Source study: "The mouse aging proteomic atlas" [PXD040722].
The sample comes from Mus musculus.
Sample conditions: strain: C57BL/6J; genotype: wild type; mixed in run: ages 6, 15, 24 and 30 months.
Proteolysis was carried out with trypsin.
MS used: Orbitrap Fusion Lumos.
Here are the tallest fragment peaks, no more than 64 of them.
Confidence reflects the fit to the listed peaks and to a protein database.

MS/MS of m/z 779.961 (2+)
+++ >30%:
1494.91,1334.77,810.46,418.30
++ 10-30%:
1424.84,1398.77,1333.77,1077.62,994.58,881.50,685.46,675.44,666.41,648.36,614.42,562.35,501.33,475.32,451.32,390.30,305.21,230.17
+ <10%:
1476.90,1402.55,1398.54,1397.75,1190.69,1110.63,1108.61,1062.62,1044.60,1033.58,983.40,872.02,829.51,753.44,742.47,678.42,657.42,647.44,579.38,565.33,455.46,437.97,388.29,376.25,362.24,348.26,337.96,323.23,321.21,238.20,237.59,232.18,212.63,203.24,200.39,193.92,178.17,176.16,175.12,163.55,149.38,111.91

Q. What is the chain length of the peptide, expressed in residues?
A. A total of 9 residues.

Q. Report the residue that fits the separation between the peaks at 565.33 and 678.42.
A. A difference of 113.09 is observed; it matches leucine or isoleucine (L/I), residue mass 113.08.

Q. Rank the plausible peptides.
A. [+304.2071]-LM[+15.9949]LAGSSQK[+304.2071]
Probability: 99%

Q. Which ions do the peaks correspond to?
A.
m/z 418.30: b1
m/z 810.46: y5
m/z 305.21: tag ion
m/z 451.32: y1
m/z 562.35: y2-NH3
m/z 1077.62: y8-CH4SO
m/z 501.33: b2-CH4SO
m/z 614.42: b3-CH4SO
m/z 390.30: a1
m/z 881.50: y6
m/z 666.41: y3
m/z 994.58: y7
m/z 685.46: b4-CH4SO
m/z 579.38: y2
m/z 565.33: b2
m/z 829.51: b6-CH4SO
m/z 753.44: y4
m/z 1044.60: b8-CH4SO
m/z 742.47: b5-CH4SO
m/z 1108.61: b8
m/z 678.42: b3

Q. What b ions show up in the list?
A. b1, b2, b3 and b8.

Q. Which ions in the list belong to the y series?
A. y1, y2, y3, y4, y5, y6 and y7.

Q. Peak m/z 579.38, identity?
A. The peak at m/z 579.38 is y2: the last 2 residues (QK), charge 1+.